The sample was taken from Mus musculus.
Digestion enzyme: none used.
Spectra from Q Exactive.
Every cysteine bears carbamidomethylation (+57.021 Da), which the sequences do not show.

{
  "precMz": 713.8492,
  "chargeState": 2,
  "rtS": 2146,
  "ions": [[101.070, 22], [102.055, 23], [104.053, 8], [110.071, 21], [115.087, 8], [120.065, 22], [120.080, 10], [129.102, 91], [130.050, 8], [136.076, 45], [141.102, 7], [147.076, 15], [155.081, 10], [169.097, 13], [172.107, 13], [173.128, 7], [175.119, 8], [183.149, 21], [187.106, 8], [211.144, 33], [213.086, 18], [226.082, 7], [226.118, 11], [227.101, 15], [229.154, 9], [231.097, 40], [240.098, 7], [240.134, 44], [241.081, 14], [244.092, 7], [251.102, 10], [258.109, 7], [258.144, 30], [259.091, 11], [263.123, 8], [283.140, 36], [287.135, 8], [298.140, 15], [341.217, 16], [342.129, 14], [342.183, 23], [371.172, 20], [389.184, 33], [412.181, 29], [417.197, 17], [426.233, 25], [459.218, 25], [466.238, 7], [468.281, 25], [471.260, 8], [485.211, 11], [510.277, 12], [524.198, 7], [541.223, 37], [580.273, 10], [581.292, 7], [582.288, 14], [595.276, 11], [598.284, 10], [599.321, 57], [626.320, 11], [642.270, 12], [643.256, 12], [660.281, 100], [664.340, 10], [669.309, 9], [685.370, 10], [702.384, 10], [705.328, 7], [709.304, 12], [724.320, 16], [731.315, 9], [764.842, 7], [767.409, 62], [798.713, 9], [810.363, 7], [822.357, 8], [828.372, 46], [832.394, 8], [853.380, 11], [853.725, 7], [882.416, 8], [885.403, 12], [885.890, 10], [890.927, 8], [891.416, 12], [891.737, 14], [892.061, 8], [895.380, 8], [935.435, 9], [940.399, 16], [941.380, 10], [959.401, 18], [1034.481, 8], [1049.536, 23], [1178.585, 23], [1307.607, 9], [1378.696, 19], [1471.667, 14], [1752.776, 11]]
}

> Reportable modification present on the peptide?
Modifications to report: none.

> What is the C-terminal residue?
Threonine [T].

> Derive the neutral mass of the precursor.
M = (m/z − 1.00728) × 2 = 1425.684 Da.

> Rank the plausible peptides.
KEPIMPAPGQEET (99%)

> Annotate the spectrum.
101.070 imm(Q); 102.055 y1-18; 104.053 imm(M); 120.065 y1; 226.118 internal-APG; 231.097 y2-18; 240.134 b2-18; 258.144 b2; 283.140 internal-PGQ; 342.183 internal-PIM; 412.181 internal-PGQE; 468.281 b4; 510.277 internal-PIMPA; 541.223 internal-PGQEE; 580.273 internal-PAPGQE; 582.288 b5-17; 599.321 b5; 642.270 y6-18; 643.256 y6-17; 660.281 y6; 705.328 precursor-17(2+); 731.315 y7; 767.409 b7; 810.363 y8-18; 828.372 y8; 1049.536 b10; 1178.585 b11